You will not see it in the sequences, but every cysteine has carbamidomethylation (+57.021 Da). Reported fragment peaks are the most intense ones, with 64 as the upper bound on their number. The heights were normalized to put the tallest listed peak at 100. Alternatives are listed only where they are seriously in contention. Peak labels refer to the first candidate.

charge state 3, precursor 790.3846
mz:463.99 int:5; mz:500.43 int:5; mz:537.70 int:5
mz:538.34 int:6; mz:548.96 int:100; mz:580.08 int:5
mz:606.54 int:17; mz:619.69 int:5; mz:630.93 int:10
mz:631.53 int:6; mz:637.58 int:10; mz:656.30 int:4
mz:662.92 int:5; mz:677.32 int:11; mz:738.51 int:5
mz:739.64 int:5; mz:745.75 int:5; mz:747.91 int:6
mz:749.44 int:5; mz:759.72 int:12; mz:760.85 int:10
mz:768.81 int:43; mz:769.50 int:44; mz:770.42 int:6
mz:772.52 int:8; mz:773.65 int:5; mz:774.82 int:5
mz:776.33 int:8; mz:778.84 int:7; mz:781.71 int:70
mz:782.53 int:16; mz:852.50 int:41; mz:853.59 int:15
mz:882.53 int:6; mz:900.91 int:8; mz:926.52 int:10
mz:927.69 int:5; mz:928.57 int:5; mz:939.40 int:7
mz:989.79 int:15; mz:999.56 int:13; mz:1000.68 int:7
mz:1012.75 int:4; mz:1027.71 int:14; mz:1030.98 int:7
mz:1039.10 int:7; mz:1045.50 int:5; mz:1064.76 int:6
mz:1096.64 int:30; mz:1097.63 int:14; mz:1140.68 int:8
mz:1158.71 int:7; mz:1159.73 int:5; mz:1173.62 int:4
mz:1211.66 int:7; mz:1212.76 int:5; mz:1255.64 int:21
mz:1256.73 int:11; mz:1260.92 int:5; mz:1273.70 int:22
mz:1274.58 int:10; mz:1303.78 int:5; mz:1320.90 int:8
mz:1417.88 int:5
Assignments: y9++ at 500.43, y4 at 538.34, y10++ at 548.96, b11++ at 580.08, y11++ at 606.54, b12++ at 637.58, y12++ at 662.92, y6 at 738.51, b14++ at 759.72, y14++ at 769.50, y8 at 852.50, y8 isotope at 853.59, y19++ at 989.79, y9 at 999.56, y9 isotope at 1000.68, y20++ at 1039.10, b10 at 1045.50, y10 at 1096.64, y10 isotope at 1097.63, b11-H2O at 1140.68, b11 at 1158.71, b11 isotope at 1159.73, y11 at 1211.66, y11 isotope at 1212.76, b12-H2O at 1255.64, b12-H2O isotope at 1256.73, b12 at 1273.70, b12 isotope at 1274.58
Putative IDs:
- EYVTGSHGDVLDPFGGSIDIYK (confidence 0.50)
- EYVTGSHGDVIDPFGGSIDIYK (confidence 0.50)
Mass alone cannot separate the I and L versions.
Neutral mass: 2368.132 Da

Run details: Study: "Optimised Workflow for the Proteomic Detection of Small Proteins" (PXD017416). Source organism: Bacillus subtilis subsp. subtilis str. 168. Proteins were proteolysed with trypsin. These are CID spectra. MS2 resolution: low (0.5 m/z tolerance).